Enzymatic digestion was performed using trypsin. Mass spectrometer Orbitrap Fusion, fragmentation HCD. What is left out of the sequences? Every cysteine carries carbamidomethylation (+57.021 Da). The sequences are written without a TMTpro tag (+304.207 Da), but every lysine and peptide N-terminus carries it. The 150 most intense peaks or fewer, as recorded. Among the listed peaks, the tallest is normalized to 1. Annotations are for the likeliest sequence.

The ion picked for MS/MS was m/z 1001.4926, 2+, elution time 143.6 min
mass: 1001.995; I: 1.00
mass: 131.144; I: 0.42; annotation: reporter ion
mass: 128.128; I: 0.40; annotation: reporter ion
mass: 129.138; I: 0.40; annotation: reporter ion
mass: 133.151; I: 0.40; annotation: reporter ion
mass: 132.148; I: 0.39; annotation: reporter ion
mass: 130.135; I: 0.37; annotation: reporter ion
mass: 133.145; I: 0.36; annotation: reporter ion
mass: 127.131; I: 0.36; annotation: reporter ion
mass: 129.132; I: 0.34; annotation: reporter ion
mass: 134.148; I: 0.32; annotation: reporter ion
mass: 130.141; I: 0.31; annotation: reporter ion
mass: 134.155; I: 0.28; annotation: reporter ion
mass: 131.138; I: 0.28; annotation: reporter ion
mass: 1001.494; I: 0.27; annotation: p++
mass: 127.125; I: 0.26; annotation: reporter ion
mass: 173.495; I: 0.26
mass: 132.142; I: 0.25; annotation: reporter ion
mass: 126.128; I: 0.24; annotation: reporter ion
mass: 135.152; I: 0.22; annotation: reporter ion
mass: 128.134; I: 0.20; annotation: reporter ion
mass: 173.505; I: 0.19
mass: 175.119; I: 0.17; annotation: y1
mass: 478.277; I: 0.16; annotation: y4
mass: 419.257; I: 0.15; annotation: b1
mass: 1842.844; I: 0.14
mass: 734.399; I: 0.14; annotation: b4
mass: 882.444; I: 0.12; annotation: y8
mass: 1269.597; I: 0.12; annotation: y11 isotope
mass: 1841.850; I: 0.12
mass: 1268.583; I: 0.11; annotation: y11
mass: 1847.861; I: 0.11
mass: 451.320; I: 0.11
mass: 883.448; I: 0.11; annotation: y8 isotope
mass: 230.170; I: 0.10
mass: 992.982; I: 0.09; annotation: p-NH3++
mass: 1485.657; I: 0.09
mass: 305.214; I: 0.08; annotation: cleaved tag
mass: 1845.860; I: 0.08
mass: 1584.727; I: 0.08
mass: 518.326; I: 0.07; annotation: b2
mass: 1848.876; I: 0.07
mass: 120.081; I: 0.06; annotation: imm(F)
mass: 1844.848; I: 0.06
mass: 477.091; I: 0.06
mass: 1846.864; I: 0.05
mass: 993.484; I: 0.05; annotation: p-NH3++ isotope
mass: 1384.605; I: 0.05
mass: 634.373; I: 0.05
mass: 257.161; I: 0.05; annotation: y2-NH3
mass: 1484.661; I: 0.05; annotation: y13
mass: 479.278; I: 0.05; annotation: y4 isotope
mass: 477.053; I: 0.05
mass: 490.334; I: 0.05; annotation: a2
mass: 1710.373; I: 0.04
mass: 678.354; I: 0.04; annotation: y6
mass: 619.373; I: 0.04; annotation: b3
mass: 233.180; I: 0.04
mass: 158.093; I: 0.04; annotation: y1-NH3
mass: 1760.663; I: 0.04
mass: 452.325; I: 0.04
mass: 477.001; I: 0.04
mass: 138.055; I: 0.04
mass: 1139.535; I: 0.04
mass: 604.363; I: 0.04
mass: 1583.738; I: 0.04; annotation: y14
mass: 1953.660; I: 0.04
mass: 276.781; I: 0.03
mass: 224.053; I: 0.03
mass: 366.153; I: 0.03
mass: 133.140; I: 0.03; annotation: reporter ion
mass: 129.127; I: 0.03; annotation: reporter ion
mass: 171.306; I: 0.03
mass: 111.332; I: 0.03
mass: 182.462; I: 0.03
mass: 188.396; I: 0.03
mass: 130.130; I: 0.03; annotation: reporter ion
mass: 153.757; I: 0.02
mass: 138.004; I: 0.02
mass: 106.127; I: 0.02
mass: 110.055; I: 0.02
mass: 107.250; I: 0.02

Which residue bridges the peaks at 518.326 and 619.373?
A residue mass of 101.048, that of threonine (T), matches the observed gap of 101.047.

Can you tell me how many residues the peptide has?
15 amino acid residues.

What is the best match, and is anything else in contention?
  NVTDEQEGFAEGFVR [secure, 99%]